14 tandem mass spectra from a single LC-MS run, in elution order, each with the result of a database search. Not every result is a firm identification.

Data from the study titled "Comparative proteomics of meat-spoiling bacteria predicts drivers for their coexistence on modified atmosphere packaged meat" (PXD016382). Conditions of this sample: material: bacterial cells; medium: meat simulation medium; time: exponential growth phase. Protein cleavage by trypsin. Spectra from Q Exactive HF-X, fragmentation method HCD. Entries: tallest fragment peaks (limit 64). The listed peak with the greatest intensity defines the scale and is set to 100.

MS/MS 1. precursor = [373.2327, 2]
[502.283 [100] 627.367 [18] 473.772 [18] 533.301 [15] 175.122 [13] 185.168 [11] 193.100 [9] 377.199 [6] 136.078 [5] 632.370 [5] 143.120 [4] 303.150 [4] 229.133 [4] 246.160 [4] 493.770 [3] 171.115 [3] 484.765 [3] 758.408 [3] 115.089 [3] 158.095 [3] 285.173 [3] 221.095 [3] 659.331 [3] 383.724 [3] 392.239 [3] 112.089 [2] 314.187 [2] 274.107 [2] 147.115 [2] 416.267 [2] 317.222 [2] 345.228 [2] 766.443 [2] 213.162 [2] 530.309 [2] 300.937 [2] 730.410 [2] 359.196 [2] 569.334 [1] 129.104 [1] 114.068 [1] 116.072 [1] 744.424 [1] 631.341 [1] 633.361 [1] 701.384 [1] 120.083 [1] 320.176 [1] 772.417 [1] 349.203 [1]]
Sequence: LVSEGIK
Confidence: probable
Assigned peaks: 129.104 is y1-H2O+; 147.115 is y1+; 185.168 is a2+; 213.162 is b2+; 317.222 is y3+; 533.301 is y5+; 632.370 is y6+

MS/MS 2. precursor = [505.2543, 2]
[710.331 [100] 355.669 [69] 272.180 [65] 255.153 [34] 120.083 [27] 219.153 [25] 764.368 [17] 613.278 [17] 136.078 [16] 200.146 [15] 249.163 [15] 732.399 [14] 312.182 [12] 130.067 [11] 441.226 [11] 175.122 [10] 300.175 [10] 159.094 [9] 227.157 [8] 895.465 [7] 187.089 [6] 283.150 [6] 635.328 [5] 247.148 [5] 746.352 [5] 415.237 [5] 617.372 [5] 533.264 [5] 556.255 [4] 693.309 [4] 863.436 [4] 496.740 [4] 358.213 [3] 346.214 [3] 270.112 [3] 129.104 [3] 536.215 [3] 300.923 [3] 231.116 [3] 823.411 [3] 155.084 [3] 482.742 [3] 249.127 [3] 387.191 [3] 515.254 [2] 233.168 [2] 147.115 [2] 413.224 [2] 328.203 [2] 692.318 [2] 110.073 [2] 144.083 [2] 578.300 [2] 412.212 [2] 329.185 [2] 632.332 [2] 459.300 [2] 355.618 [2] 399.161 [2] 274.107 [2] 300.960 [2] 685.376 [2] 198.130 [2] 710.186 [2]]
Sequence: WLPGDEHR
Confidence: secure
Assigned peaks: 110.073 is immonium H; 155.084 is internal PG; 159.094 is immonium W; 175.122 is y1+; 270.112 is internal PGD; 272.180 is a2+; 300.175 is b2+; 312.182 is y2+; 355.669 is y6++; 412.212 is y7++; 441.226 is y3+; 496.740 is parent-NH3++; 536.215 is internal PGDEH; 556.255 is y4+; 613.278 is y5+; 692.318 is y6-H2O+; 693.309 is y6-NH3+; 710.331 is y6+; 823.411 is y7+

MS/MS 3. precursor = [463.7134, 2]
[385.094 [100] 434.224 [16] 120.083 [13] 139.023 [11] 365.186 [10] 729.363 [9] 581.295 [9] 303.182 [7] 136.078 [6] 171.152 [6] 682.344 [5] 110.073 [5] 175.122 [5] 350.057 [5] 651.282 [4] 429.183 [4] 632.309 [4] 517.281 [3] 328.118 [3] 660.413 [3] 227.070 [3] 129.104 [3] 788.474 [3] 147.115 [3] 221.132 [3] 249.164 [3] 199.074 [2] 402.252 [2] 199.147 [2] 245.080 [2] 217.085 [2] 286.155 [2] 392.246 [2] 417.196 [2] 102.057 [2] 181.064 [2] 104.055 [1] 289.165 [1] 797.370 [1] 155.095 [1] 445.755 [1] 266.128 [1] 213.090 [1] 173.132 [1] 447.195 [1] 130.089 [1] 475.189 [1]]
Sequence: EDTFMQR
Confidence: secure
Assigned peaks: 102.057 is a1+; 104.055 is immonium M; 120.083 is immonium F; 175.122 is y1+; 217.085 is a2+; 227.070 is b2-H2O+; 245.080 is b2+; 286.155 is y2-NH3+; 303.182 is y2+; 328.118 is b3-H2O+; 417.196 is y3-NH3+; 434.224 is y3+; 475.189 is b4-H2O+; 581.295 is y4+; 682.344 is y5+; 797.370 is y6+

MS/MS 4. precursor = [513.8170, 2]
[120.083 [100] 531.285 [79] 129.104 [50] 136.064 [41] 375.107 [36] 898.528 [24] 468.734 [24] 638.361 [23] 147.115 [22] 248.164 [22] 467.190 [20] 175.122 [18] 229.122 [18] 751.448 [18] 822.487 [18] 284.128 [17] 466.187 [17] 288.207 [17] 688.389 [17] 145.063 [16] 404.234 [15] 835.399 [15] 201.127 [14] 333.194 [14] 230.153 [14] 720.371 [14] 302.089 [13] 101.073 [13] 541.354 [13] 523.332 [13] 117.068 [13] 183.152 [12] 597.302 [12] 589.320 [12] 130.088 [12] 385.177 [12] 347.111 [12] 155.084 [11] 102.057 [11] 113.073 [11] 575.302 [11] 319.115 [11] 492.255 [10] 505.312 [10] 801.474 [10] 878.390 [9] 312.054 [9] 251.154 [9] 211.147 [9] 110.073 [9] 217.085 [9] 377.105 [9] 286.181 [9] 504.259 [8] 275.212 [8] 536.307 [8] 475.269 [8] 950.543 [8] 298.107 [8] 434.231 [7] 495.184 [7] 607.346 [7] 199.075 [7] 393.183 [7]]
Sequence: KPIIAGNWK
Confidence: probable
Assigned peaks: 129.104 is y1-H2O+; 130.088 is y1-NH3+; 147.115 is y1+; 333.194 is y2+; 504.259 is y4+; 575.302 is y5+; 688.389 is y6+; 801.474 is y7+; 898.528 is y8+
Apparently also in the isolation window: HLWVAAGSENAAGTR [z=3] - 175.122 is y1+; 251.154 is b2+; 404.234 is y4+; 475.269 is y5+; 536.307 is b4+; 607.346 is b5+

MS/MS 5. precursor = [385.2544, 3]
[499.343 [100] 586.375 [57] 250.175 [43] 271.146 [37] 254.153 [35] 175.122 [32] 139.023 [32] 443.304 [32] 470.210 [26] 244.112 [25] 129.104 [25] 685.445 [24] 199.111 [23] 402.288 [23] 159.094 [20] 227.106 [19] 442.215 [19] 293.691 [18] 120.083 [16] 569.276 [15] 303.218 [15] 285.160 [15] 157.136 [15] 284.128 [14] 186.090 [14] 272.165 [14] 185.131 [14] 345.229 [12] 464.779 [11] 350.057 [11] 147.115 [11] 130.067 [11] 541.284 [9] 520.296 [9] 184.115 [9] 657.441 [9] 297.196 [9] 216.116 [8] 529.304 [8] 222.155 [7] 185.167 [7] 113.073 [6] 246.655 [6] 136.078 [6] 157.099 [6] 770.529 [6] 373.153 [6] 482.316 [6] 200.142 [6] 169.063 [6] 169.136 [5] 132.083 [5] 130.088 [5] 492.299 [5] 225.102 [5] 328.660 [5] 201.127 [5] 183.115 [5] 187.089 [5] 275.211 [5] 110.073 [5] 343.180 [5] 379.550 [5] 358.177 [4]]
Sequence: VGQVLTLPAKK
Confidence: probable
Assigned peaks: 129.104 is a2+; 130.088 is y1-NH3+; 147.115 is y1+; 157.099 is b2+; 222.155 is y4++; 275.211 is y2+; 285.160 is b3+; 443.304 is y4+; 657.441 is y6+; 770.529 is y7+

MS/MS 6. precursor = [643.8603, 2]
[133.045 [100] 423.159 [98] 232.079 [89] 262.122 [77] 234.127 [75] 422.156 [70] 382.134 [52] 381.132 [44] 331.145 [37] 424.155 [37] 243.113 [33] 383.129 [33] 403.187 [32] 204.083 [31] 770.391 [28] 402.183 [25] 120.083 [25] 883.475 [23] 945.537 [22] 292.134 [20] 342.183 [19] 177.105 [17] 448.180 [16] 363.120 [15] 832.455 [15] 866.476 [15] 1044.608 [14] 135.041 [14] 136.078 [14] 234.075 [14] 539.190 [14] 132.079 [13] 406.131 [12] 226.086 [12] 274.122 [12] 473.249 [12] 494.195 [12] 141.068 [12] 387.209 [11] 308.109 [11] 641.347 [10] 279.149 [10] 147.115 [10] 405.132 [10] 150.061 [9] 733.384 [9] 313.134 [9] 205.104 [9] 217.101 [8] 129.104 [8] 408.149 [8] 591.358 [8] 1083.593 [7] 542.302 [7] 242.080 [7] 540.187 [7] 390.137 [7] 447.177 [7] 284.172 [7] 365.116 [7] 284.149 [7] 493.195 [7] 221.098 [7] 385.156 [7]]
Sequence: NQVLVNETELK
Confidence: probable
Assigned peaks: 129.104 is y1-H2O+; 147.115 is y1+; 226.086 is b2-NH3+; 243.113 is b2+; 342.183 is b3+; 733.384 is y6+; 832.455 is y7+; 945.537 is y8+; 1044.608 is y9+

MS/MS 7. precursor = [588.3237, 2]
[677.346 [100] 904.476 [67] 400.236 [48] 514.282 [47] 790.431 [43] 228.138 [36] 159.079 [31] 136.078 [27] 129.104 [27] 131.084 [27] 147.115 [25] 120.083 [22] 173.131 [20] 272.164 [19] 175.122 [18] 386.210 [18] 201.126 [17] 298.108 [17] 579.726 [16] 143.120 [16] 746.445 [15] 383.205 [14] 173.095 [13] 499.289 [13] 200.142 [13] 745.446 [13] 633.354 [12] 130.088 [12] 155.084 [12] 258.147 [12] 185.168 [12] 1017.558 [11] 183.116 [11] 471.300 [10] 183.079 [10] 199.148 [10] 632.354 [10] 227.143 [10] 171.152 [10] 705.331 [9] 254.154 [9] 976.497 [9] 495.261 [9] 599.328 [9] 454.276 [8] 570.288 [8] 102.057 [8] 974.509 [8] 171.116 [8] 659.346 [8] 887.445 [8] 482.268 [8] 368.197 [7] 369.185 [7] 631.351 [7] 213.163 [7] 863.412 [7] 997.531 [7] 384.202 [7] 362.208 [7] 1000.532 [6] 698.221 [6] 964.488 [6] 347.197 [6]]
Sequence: SALNLYNPQR
Confidence: secure
Assigned peaks: 131.084 is a2+; 136.078 is immonium Y; 159.079 is b2+; 175.122 is y1+; 200.142 is internal LN-CO; 228.138 is internal LN; 254.154 is b3-H2O+; 272.164 is b3+; 368.197 is b4-H2O+; 369.185 is b4-NH3+; 383.205 is y3-NH3+; 386.210 is b4+; 400.236 is y3+; 471.300 is a5+; 482.268 is b5-NH3+; 499.289 is b5+; 514.282 is y4+; 677.346 is y5+; 790.431 is y6+; 887.445 is y7-NH3+; 904.476 is y7+; 1000.532 is y8-NH3+; 1017.558 is y8+

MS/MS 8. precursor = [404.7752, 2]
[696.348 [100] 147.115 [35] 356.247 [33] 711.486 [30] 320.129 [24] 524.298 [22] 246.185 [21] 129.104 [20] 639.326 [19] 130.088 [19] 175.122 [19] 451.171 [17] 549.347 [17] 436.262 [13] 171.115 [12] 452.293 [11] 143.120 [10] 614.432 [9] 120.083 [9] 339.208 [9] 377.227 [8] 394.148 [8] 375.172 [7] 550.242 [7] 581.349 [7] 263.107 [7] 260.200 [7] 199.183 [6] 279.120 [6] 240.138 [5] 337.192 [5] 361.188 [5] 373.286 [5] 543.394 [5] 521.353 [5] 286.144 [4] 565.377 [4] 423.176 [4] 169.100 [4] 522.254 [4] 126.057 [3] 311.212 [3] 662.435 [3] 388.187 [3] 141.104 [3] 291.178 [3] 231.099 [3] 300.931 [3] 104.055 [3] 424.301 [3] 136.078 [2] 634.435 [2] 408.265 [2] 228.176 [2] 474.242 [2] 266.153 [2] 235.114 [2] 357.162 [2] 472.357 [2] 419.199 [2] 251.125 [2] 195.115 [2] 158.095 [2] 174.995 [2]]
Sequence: QILPIPK
Confidence: favoured
Assigned peaks: 130.088 is y1-NH3+; 147.115 is y1+; 452.293 is b4+; 565.377 is b5+; 662.435 is b6+

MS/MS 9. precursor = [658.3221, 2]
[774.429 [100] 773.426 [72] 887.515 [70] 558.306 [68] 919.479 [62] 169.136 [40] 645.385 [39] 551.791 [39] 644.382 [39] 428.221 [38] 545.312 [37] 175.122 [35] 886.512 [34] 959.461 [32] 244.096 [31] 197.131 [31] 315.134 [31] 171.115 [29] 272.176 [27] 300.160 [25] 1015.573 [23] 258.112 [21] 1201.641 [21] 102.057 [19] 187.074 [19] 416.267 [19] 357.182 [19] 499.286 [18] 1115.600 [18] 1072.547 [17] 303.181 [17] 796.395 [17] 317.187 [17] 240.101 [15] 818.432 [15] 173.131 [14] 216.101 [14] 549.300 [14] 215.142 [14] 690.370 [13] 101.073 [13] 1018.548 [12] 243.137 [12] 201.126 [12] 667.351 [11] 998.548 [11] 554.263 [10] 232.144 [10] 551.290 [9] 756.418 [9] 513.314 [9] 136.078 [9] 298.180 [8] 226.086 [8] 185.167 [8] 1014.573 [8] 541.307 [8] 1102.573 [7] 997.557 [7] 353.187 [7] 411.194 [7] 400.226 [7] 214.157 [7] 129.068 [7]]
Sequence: NELYELSYER
Confidence: probable
Assigned peaks: 102.057 is immonium E; 136.078 is immonium Y; 175.122 is y1+; 216.101 is a2+; 226.086 is b2-H2O+; 244.096 is b2+; 357.182 is b3+; 554.263 is y4+; 667.351 is y5+; 796.395 is y6+; 959.461 is y7+; 1072.547 is y8+
Apparently also in the isolation window: LGEQIEVEIQR [z=2] - 171.115 is b2+; 300.160 is b3+; 303.181 is y2+; 416.267 is y3+; 428.221 is b4+; 541.307 is b5+; 545.312 is y4+; 644.382 is y5+; 773.426 is y6+; 886.512 is y7+; 1014.573 is y8+

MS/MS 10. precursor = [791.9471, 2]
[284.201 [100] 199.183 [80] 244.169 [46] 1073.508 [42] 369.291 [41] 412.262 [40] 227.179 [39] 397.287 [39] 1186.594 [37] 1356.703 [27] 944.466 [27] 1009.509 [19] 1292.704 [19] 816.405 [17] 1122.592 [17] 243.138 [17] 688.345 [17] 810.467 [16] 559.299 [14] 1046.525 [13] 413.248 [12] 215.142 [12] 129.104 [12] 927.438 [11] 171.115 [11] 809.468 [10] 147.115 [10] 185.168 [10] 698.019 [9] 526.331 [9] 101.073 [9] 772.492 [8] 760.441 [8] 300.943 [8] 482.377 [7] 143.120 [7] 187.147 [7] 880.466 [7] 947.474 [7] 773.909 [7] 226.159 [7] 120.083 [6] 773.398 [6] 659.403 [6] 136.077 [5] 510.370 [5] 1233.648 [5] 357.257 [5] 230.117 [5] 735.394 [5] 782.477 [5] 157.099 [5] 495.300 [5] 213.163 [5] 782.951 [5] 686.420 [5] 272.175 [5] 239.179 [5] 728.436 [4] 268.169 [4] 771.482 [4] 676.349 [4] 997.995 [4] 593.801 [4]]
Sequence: IIGLLEQQEM[Oxidation]PAPK
Confidence: probable
Assigned peaks: 101.073 is immonium Q; 129.104 is y1-H2O+; 143.120 is internal IG-CO; 147.115 is y1+; 171.115 is internal IG; 199.183 is a2+; 215.142 is internal LE-CO; 226.159 is y2-H2O+; 227.179 is b2+; 243.138 is internal LE; 244.169 is y2+; 284.201 is b3+; 369.291 is a4+; 397.287 is b4+; 412.262 is y4+; 413.248 is internal GLLE; 482.377 is a5+; 495.300 is y5-CH4SO+; 510.370 is b5+; 559.299 is y5+; 593.801 is y10++; 688.345 is y6+; 735.394 is y13++; 816.405 is y7+; 880.466 is y8-CH4SO+; 927.438 is y8-NH3+; 944.466 is y8+; 1009.509 is y9-CH4SO+; 1073.508 is y9+; 1122.592 is y10-CH4SO+; 1186.594 is y10+; 1292.704 is y12-CH4SO+; 1356.703 is y12+

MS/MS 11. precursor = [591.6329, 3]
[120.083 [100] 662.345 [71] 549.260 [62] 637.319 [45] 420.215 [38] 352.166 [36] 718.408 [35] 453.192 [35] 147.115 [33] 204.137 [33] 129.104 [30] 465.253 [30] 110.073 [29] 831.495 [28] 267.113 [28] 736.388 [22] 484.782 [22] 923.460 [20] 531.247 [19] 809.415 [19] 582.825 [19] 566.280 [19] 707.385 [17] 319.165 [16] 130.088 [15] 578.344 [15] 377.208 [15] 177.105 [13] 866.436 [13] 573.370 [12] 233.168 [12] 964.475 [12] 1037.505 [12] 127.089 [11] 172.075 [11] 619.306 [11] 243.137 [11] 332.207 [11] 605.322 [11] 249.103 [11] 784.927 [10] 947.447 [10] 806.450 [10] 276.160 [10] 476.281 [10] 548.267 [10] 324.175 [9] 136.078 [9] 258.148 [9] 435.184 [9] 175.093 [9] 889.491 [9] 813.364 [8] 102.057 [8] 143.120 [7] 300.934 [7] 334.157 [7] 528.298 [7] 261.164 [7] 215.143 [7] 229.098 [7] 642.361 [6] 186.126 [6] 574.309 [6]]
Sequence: EHWIAVNGGFLETDGK
Confidence: secure
Assigned peaks: 102.057 is a1+; 110.073 is immonium H; 120.083 is immonium F; 129.104 is y1-H2O+; 130.088 is y1-NH3+; 147.115 is y1+; 172.075 is internal NG; 186.126 is y2-H2O+; 204.137 is y2+; 215.143 is internal LE-CO; 229.098 is internal NGG; 233.168 is internal FL-CO; 243.137 is internal LE; 249.103 is b2-H2O+; 261.164 is internal FL; 267.113 is b2+; 319.165 is y3+; 420.215 is y4+; 435.184 is b3-H2O+; 453.192 is b3+; 531.247 is y5-H2O+; 548.267 is b4-H2O+; 549.260 is y5+; 566.280 is b4+; 619.306 is b5-H2O+; 637.319 is b5+; 662.345 is y6+; 736.388 is b6+; 809.415 is y7+; 866.436 is y8+; 923.460 is y9+; 947.447 is b9-NH3+; 964.475 is b9+; 1037.505 is y10+

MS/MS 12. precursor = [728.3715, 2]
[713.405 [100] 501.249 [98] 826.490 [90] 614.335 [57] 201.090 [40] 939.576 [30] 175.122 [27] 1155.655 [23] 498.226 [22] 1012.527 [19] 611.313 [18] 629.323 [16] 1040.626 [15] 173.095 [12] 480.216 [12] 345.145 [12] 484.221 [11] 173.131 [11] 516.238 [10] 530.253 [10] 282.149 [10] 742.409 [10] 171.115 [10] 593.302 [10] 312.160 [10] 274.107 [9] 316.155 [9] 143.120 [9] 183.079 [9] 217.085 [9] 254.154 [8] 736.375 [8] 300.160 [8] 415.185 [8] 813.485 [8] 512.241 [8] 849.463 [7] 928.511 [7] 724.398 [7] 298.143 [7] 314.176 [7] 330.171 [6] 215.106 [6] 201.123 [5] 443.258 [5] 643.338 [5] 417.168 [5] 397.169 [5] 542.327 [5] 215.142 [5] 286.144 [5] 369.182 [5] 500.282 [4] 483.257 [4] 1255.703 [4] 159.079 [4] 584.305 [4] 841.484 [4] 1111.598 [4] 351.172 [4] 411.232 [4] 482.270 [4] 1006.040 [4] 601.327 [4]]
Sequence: SADAVYLTVMETR
Confidence: probable
Assigned peaks: 159.079 is b2+; 175.122 is y1+; 274.107 is b3+; 345.145 is b4+; 736.375 is y6+; 849.463 is y7+; 1012.527 is y8+; 1111.598 is y9+
Apparently also in the isolation window: EAVDTLIVIPNDR [z=2] - 201.090 is b2+; 300.160 is b3+; 415.185 is b4+; 501.249 is y4+; 516.238 is b5+; 614.335 is y5+; 629.323 is b6+; 713.405 is y6+; 742.409 is b7+; 826.490 is y7+; 841.484 is b8+; 939.576 is y8+; 1040.626 is y9+; 1155.655 is y10+

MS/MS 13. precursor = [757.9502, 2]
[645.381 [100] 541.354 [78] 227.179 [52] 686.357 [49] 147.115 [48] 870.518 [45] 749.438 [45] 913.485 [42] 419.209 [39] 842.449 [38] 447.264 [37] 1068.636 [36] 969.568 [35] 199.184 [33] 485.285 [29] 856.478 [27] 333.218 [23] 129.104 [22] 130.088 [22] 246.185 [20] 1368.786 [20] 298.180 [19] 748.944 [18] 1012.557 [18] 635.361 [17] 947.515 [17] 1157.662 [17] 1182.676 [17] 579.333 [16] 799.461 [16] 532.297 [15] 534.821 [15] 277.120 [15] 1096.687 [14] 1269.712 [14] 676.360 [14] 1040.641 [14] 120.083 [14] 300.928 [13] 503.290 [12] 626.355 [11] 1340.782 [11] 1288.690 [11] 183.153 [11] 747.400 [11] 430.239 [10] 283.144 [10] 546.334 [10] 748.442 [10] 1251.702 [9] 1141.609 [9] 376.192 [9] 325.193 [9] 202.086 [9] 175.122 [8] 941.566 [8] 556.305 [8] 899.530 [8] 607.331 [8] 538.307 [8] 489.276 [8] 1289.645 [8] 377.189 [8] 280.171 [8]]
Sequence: RFDLIPNLVNSVK
Confidence: secure
Assigned peaks: 120.083 is immonium F; 129.104 is y1-H2O+; 130.088 is y1-NH3+; 147.115 is y1+; 202.086 is internal NS; 246.185 is y2+; 325.193 is internal IPN; 333.218 is y3+; 376.192 is internal FDL; 419.209 is b3+; 430.239 is y4-NH3+; 447.264 is y4+; 485.285 is b8++; 489.276 is internal FDLI; 532.297 is b4+; 534.821 is b9++; 538.307 is internal PNLVN; 546.334 is y5+; 626.355 is b11-H2O++; 635.361 is b11++; 645.381 is b5+; 748.944 is parent-H2O++; 749.438 is parent-NH3++; 856.478 is b7+; 870.518 is y8+; 941.566 is a8+; 969.568 is b8+; 1040.641 is a9+; 1068.636 is b9+; 1096.687 is y10+; 1182.676 is b10+; 1251.702 is b11-H2O+; 1269.712 is b11+; 1340.782 is y12-H2O+; 1368.786 is b12+
Apparently also in the isolation window: ILFEVAGVPEDVAR [z=2] - 175.122 is y1+; 227.179 is b2+; 503.290 is b4+; 686.357 is y6+; 842.449 is y8+; 913.485 is y9+; 1012.557 is y10+

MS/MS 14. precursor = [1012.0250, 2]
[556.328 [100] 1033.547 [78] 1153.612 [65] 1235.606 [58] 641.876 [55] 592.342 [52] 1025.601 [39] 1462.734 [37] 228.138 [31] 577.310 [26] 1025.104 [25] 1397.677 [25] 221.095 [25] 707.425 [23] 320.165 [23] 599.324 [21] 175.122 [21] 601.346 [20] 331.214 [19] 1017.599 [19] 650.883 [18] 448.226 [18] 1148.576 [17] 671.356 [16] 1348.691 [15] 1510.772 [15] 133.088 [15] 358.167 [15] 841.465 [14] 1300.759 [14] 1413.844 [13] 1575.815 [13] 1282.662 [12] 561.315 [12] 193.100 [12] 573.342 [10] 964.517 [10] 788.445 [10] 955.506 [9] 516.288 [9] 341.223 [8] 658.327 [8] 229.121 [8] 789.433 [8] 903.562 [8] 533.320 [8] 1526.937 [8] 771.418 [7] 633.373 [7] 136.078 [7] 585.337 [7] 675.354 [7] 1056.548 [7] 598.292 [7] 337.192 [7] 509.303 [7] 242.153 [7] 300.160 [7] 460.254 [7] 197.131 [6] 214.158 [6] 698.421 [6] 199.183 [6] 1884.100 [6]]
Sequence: GYVQINISDPFTDIEGVR
Confidence: secure
Assigned peaks: 136.078 is immonium Y; 175.122 is y1+; 193.100 is a2+; 221.095 is b2+; 300.160 is internal IEG; 320.165 is b3+; 331.214 is y3+; 341.223 is internal VQI; 358.167 is internal DIE; 448.226 is b4+; 460.254 is y4+; 533.320 is a5+; 561.315 is b5+; 573.342 is y5+; 658.327 is b6-NH3+; 675.354 is b6+; 771.418 is b7-NH3+; 788.445 is b7+; 1033.547 is y9+; 1148.576 is y10+; 1235.606 is y11+; 1348.691 is y12+; 1462.734 is y13+; 1575.815 is y14+